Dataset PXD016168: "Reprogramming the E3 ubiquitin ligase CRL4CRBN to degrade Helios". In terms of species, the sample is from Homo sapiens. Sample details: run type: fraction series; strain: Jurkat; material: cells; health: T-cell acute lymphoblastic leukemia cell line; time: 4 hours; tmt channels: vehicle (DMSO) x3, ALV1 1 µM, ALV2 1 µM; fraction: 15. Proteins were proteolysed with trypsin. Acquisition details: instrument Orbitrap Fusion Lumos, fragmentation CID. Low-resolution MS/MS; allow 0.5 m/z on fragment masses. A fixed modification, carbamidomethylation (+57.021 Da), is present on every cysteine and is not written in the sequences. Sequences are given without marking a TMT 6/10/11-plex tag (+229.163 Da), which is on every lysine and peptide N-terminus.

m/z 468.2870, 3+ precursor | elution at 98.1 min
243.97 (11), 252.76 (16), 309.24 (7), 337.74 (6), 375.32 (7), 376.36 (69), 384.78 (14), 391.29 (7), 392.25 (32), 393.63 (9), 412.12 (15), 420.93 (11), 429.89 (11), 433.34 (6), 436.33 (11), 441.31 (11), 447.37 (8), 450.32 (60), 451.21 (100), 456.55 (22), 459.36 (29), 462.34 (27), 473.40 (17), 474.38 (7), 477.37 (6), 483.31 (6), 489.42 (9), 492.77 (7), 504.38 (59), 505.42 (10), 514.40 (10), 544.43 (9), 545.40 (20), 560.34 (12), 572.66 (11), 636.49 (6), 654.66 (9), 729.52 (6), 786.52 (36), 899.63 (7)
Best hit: PAFPSGLQK, probability 0.99
Modified residues: only the fixed ones
Precursor error: +0.4 ppm
Share of listed intensity explained: 53%
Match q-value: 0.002
Species: Homo sapiens
Neutral mass: 1401.839 Da
Order not shown by the fragments: P1-F3, P4-S5
Annotated peaks: y2^2 (252.76), y3^2 (309.24), y4^2 (337.74), y1 (376.36), b6-H2O^2 (384.78), b6^2 (393.63), y6-H2O^2 (420.93), y6^2 (429.89), b7-H2O^2 (441.31), b7^2 (450.32), precursor-H2O^3 (462.34), y2 (504.38), y2 13C (505.42), b8^2 (514.40), b3 (545.40), b5 (729.52), b6 (786.52), b7 (899.63)